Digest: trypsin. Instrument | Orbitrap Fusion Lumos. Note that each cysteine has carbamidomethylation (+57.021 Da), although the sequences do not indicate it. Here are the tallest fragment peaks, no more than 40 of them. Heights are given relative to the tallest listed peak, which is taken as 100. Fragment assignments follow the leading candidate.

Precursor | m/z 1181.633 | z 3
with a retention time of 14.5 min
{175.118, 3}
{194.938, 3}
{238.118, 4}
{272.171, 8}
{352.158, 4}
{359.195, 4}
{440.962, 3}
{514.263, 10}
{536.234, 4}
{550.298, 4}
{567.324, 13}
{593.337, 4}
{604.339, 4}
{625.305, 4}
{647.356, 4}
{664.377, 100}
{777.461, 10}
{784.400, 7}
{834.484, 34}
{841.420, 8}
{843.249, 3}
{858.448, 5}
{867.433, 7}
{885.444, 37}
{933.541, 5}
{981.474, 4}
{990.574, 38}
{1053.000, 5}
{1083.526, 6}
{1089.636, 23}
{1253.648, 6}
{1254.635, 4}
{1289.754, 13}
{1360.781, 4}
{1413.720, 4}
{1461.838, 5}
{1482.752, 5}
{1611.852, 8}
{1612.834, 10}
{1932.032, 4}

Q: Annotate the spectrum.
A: {"y(1) +R": 175.118, "y(2) +P": 272.171, "y(5) +PPT": 567.324, "y(6) +P": 664.377, "y(7) +L": 777.461, "y(8) +G": 834.484, "y(9) +V": 933.541, "y(10) +G": 990.574, "y(11) +V": 1089.636, "y(13) +SL": 1289.754, "y(14) +A": 1360.781, "y(15) +T": 1461.838, "y(21)": 1932.032, "b(4)": 514.263, "b(7) +QAA": 784.400, "b(8) +T": 885.444, "b(10) +PT": 1083.526, "b(12) +GL": 1253.648, "b(16)": 1611.852, "y(5)-NH3": 550.298, "y(6)-NH3": 647.356, "b(5)-NH3": 625.305, "b(8)-H2O": 867.433, "GSLT internal": 359.195}

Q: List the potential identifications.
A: RLEDQAATPTGLGSLTPSAAGSTASLVGVGLPPPTPR
ID confidence: almost certain
Alternatives: n/a

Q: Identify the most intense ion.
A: The peak at m/z 664.377 comes from y(6), that is, the last 6 residues (PPPTPR), charge 1+.

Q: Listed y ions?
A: y1, y2, y5, y6, y7, y8, y9, y10, y11, y13, y14, y15 and y21.